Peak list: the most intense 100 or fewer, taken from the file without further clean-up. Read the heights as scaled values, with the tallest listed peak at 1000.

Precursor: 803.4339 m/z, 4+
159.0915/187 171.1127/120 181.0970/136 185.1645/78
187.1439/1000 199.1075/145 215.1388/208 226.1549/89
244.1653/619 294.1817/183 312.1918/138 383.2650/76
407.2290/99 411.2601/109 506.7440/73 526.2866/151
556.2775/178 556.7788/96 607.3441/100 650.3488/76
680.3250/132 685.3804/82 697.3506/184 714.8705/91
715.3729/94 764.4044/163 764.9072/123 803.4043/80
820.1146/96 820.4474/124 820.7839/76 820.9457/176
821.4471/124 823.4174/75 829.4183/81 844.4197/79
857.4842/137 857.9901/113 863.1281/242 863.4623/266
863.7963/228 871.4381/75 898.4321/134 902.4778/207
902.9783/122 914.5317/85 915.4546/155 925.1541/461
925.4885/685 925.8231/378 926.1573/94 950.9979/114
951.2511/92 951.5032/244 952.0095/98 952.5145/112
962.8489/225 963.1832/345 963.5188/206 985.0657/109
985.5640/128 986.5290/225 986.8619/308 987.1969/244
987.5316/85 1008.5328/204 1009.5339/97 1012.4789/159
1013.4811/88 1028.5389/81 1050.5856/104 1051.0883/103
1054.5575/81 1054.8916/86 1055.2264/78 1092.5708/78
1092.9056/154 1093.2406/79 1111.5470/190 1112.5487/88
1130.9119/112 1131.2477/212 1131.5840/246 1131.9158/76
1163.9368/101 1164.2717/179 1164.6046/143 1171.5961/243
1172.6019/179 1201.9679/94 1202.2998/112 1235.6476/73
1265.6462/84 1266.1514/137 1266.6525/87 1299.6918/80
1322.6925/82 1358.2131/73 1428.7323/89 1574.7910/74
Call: (-17.03)-QSGASVRTQNVMAALSISNIVKSSLGPVGLDK (confidence 90%)
Chemical formula: C137H236N40O46S | Calculated monoisotopic mass: 3209.7078 Da | Bonds covered: 6 of 31 | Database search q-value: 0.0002 | Neutral mass: 3209.706 Da | Stretches of unproven order: Q1-Q9, A13-L15, S16-L25, G26-K32
Annotation: y7 at 685.38, y17(2+) at 857.48, y20(2+) at 985.07, y21(2+) at 1050.59, b9 at 898.43, b10 at 1012.48, b10(2+) at 506.74, b11 at 1111.55, b11(2+) at 556.28, b11(2+) isotope at 556.78, y17(2+) isotope at 857.99, y20(2+) isotope at 985.56, b10 isotope at 1013.48, y21(2+) isotope at 1051.09, b11 isotope at 1112.55

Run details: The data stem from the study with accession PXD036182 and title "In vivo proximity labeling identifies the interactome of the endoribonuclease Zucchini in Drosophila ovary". Sample source (organism): Drosophila melanogaster. Sample conditions: material: ovary; extract: streptavidin-enriched biotinylated peptides. Digestion enzyme: trypsin. How were the spectra acquired? On Orbitrap Eclipse, using HCD.